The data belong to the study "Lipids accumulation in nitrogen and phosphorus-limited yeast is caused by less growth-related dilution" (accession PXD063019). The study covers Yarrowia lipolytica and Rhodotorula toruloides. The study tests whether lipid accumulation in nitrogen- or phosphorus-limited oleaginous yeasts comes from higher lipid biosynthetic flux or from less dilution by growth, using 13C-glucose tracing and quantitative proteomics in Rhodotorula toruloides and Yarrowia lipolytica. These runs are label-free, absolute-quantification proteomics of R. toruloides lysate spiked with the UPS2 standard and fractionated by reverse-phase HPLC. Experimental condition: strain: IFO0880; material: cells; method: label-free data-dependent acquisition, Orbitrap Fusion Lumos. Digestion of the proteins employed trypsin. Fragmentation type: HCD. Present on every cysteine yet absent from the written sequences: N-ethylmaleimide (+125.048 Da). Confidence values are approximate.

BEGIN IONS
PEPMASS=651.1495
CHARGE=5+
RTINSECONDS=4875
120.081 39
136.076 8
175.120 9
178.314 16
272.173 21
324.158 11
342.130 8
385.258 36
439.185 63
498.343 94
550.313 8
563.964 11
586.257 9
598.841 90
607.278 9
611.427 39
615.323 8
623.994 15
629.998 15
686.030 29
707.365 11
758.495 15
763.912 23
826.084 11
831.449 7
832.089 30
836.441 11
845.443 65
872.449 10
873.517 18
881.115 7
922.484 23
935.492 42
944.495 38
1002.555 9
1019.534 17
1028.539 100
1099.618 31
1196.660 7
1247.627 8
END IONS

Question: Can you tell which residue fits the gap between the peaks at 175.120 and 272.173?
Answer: The peaks are 97.053 apart, matching proline (P) with residue mass 97.053.

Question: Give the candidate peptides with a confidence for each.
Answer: EALRDSISPVAHHLYPTPAPPEDFLLLPR
Posterior probability: 0.99
Close rivals: none

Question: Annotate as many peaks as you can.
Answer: y1 = 175.120; y2 = 272.173; y3 = 385.258; y4 = 498.343; y5 = 611.427; y6 = 758.495; y7 = 873.517; y9 = 1099.618; y9^2 = 550.313; y10^2 = 598.841; b8 = 872.449; b13^2 = 707.365; b14^2 = 763.912; b15^2 = 845.443; b15^3 = 563.964; b17^2 = 944.495; b17^3 = 629.998; b19^2 = 1028.539; b19^3 = 686.030; b23^2 = 1247.627; b23^3 = 832.089; b24^3 = 881.115; b15-H2O^2 = 836.441; b17-H2O^2 = 935.492; b19-H2O^2 = 1019.534; internal PPE = 324.158; internal PED = 342.130; internal PPED = 439.185; internal PPEDF = 586.257; internal PAPPED = 607.278; Imm-F = 120.081; Imm-Y = 136.076

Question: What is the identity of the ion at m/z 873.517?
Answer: What appears at m/z 873.517 is y7, namely the last 7 residues (DFLLLPR), charge 1+.

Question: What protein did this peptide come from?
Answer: BY PROTMAP: gi|647396024|emb|CDR38046.1| RHTO0S03e02322g1_1 [Rhodosporidium toruloides] (FGENESH: predicted gene_8.126, A0A0K3CIV1, Rhodotorula toruloides), residues 411 to 439; the same sequence is also encoded elsewhere (other genes: 1).